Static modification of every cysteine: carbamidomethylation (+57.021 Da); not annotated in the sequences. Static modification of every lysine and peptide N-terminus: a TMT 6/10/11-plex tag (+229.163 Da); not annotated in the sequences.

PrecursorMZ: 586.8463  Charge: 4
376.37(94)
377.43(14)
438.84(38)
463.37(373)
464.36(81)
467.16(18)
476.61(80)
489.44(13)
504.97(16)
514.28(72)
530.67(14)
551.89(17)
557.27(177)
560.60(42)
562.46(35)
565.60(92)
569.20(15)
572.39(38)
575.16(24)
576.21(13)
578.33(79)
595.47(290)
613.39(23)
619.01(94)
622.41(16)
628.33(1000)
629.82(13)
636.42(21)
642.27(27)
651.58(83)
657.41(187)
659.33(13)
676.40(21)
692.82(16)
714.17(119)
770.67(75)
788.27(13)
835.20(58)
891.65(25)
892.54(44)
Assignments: 376.37 y1 +K; 463.37 y2 +S; 562.46 y3 +V; 676.40 y4 +N; 714.17 b8++; 770.67 b9++ +I; 835.20 b10++ +E; 595.47 b11+++ +N; 628.33 b12+++ +V; 557.27 b10+++ or y8-H2O++; 657.41 b7++ or b13+++; 377.43 y1 isotope; 464.36 y2 isotope
Call: KTHTCQVIIENVSK
ID confidence: confident, 99%
Lower-ranked matches: none in contention
Calculated mass: 2343.3553 Da
Share of listed intensity explained: 72%
Cleavages seen: 6 of 13
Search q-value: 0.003
Species: Homo sapiens
Observed mass: 2343.356 Da
Order taken from the database: K1-I8

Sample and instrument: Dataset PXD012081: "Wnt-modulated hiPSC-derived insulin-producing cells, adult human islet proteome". Sampled organism(s): Homo sapiens. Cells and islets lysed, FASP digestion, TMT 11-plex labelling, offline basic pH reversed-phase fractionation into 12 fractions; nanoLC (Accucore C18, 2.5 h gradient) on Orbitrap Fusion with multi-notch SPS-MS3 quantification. Sample conditions: run type: fraction series; material: hiPSC-derived pancreatic endocrine cells and adult pancreatic islets (mixed in TMT pool); extract: basic pH reversed-phase peptide fraction. The digestion used trypsin. Fragmentation was carried out by CID, with Orbitrap Fusion as the instrument. Fragment tolerance: 0.5 m/z.